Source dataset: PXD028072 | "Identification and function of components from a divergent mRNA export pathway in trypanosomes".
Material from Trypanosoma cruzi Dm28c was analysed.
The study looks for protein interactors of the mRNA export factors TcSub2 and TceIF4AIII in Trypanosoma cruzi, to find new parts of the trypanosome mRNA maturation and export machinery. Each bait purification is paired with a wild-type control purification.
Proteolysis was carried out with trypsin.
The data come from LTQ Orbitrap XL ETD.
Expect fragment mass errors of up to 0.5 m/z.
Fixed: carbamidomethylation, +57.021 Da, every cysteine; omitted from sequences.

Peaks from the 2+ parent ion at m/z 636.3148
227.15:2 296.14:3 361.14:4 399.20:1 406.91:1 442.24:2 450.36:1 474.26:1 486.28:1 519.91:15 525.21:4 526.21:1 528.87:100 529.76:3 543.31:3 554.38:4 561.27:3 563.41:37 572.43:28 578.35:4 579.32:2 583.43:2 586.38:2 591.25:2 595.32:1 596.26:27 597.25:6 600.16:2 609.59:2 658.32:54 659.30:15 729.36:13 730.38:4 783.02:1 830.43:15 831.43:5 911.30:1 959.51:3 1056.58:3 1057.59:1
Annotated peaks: {"361.14": "y3", "474.26": "y4", "561.27": "y5", "658.32": "y6", "729.36": "y7", "830.43": "y8", "959.51": "y9", "1056.58": "y10", "528.87": "y10++", "572.43": "y11++", "519.91": "y10-H2O++", "563.41": "y11-H2O++", "296.14": "b4-NH3", "525.21": "b6-H2O", "596.26": "b7-H2O", "526.21": "b6-H2O M+1", "659.30": "y6 M+1", "730.38": "y7 M+1", "831.43": "y8 M+1", "1057.59": "y10 M+1"}
Best match: GASPETAPSIADR
P(correct): 0.99
Monoisotopic mass: 1270.6153 Da | Error: -0.2 ppm | Matched intensity: 88% | Backbone bonds with an ion: 9 of 12 | Precursor neutral mass: 1270.615 Da